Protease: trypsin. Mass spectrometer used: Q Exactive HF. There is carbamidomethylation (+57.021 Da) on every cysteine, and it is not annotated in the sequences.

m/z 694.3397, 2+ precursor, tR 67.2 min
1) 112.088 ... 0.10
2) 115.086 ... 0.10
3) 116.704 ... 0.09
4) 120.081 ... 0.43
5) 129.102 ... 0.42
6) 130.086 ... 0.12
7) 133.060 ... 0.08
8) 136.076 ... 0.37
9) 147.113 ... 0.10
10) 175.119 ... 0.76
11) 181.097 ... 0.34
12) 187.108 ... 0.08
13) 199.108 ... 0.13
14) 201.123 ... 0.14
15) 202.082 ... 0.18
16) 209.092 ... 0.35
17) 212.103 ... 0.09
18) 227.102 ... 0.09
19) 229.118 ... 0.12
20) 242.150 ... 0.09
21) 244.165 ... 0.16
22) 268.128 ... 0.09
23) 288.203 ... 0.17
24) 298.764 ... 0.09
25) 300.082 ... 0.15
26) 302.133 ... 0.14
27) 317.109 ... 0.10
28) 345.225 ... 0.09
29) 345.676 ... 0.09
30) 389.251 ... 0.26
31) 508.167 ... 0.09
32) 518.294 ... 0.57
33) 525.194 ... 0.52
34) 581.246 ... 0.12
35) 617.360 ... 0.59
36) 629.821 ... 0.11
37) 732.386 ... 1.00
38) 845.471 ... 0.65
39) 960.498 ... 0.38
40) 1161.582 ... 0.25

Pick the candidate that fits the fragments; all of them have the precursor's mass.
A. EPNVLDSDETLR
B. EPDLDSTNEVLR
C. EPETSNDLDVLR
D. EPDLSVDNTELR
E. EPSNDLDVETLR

The answer is E. Matched b and y ions: 7 for A, 5 for B, 5 for C, 6 for D and 11 for E.

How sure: 0.99
Peak assignments: 732.386 is y(6), 175.119 is y(1), 845.471 is y(7), 617.360 is y(5), 518.294 is y(4), 525.194 is b(5)-H2O, 960.498 is y(8), 209.092 is b(2)-H2O, 389.251 is y(3), 1161.582 is y(10), 202.082 is int. SN, 288.203 is y(2), 201.123 is int. DL-CO, 199.108 is a(2), 229.118 is int. DL, 629.821 is y(11)²⁺, 317.109 is int. SND, 112.088 is immonium R-NH3, 227.102 is b(2)